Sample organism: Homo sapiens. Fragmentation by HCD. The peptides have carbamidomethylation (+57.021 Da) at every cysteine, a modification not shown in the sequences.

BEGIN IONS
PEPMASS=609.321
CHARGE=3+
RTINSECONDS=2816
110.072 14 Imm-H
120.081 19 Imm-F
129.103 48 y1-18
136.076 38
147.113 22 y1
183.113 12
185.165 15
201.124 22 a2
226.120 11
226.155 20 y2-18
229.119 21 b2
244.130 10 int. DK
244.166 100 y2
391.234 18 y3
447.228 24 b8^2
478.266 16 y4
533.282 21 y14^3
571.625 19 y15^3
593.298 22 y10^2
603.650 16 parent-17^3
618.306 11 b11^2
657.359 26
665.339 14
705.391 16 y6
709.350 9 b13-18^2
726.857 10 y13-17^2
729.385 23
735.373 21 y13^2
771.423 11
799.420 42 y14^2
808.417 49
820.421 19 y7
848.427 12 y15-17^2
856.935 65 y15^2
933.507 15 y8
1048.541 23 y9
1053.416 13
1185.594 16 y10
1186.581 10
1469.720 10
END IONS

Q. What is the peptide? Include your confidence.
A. IDKNGIHDLDNISFPK - very strong